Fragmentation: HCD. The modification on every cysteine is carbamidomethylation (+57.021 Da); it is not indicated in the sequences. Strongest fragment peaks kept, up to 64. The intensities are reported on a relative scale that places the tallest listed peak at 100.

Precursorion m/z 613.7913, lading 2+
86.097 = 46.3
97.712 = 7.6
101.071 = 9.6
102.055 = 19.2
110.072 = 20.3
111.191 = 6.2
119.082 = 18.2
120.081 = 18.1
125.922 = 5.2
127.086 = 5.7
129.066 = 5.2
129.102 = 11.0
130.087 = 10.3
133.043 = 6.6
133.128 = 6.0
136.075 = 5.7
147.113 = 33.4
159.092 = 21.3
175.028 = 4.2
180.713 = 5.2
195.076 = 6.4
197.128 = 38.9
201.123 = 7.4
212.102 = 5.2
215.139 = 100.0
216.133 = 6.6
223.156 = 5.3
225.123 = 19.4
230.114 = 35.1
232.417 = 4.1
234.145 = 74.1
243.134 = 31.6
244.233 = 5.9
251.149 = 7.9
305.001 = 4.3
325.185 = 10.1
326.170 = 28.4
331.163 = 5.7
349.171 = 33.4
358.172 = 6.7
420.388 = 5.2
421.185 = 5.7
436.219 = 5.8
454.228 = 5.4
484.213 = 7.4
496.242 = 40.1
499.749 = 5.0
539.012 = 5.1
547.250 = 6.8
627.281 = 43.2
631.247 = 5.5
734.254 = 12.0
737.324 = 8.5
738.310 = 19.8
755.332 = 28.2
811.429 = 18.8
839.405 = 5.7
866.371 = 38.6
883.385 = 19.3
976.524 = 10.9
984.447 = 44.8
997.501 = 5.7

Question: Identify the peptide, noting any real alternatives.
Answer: ELTQQMFDSK (0.99)

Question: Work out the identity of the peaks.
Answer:
| m/z | ion |
|---|---|
| 86.097 | immonium L/I |
| 101.071 | immonium Q |
| 102.055 | a1 |
| 120.081 | immonium F |
| 129.102 | y1-18 |
| 130.087 | y1-17 |
| 147.113 | y1 |
| 212.102 | internal TQ-18 |
| 215.139 | a2 |
| 216.133 | y2-18 |
| 225.123 | b2-18 |
| 230.114 | internal TQ |
| 234.145 | y2 |
| 243.134 | b2 |
| 326.170 | b3-18 |
| 331.163 | y3-18 |
| 349.171 | y3 |
| 358.172 | internal TQQ |
| 454.228 | b4-18 |
| 484.213 | y8-17(2+) |
| 496.242 | y4 |
| 627.281 | y5 |
| 737.324 | y6-18 |
| 738.310 | y6-17 |
| 755.332 | y6 |
| 866.371 | y7-17 |
| 883.385 | y7 |
| 984.447 | y8 |

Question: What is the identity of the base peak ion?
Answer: At m/z 215.139: a2, corresponding to the first 2 residues (EL), charge 1+, minus CO.

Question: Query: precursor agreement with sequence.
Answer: Error +2.6 ppm vs. calculated m/z 613.7897.